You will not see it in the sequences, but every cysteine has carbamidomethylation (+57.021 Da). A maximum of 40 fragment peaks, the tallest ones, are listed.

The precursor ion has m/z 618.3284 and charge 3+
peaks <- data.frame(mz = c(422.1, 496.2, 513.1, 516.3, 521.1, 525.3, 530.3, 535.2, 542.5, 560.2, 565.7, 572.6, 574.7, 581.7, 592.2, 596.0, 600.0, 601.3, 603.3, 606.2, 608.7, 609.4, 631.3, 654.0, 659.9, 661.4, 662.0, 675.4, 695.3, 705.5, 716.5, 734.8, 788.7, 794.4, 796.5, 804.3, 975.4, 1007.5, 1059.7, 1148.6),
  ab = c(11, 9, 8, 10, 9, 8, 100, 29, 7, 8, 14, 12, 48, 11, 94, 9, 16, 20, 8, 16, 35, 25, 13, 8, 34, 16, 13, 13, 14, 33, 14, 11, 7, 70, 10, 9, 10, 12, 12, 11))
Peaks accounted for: [(422.1, "y3 +CSR"), (535.2, "y4 +I"), (592.2, "y5 +G"), (705.5, "y6 +I"), (1059.7, "y10"), (530.3, "y10++"), (608.7, "y12++ +GV"), (695.3, "b7"), (794.4, "b8 +V"), (525.3, "b11++ +PSA"), (1148.6, "b12 +V"), (574.7, "b12++"), (631.3, "b13++ +I"), (659.9, "b14++ +G"), (716.5, "b15++ +I"), (796.5, "b16++ +C"), (516.3, "b11-H2O++")]
Best candidate: VHISNSGVPSAVIGICSR - very high
Molecular formula: C78H133N25O25S
Bonds covered: 9 of 17
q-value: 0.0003
Source protein: Putative aminopeptidase YtoP (ytoP, O34924)
Position in protein: 300-317
Protein's organism: Bacillus subtilis
Measured neutral mass: 1851.963 Da
Residues the ladder does not order: V1-S6, P9-A11, S17-R18

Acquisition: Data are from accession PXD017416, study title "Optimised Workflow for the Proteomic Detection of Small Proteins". Biological source: Bacillus subtilis subsp. subtilis str. 168. The proteins were cleaved with trypsin. MS2 fragmentation method: CID. The fragment scans are low resolution (about ±0.5 m/z).